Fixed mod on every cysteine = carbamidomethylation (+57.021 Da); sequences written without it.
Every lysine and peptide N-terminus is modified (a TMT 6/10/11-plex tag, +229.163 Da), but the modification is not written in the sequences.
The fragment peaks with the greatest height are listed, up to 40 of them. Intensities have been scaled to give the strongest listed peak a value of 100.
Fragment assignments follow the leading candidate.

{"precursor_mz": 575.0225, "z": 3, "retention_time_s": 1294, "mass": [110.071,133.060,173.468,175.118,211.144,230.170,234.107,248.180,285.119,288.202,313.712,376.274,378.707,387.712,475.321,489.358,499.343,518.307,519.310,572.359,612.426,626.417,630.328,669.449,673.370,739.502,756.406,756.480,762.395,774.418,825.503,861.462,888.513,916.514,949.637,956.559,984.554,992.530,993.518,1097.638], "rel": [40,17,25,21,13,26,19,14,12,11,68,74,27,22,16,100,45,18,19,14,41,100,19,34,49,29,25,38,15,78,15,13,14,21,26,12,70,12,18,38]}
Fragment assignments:
* 110.071 = imm H
* 211.144 = int(PL)
* 230.170 = cleaved tag
* 313.712 = y3^2
* 376.274 = y1
* 475.321 = y6^2
* 489.358 = y2
* 626.417 = y3
* 673.370 = b4
* 739.502 = y4
* 756.406 = b5-H2O
* 774.418 = b5
* 949.637 = y6
* 956.559 = a7
* 984.554 = b7
* 1097.638 = b8
Shortlist:
1) SEQVTPLIHLK (99%)
Molecular formula: C73[13C]8H137N17[15N]2O21 | Calculated monoisotopic mass: 1722.0446 Da | Precursor mass error: +0.6 ppm | Explained intensity: 60% | From protein: Threonine synthase (CTHT_0002020, G0RZ80) | Protein positions: 104-114 | Species: Chaetomium thermophilum | Measured neutral mass: 1722.046 Da | Order taken from the database: S1-V4, P6-L7

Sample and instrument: Organism of origin: Thermochaetoides thermophila. Experimental condition: strain: CGMCC 3.17990; material: mycelium; medium: CCM medium; time: 3 days growth; temperature: 30, 50 and 55 °C mixed in one TMT set; fraction: 13. Enzyme: trypsin. Tandem mass spectra were obtained on Q Exactive Plus by means of HCD fragmentation.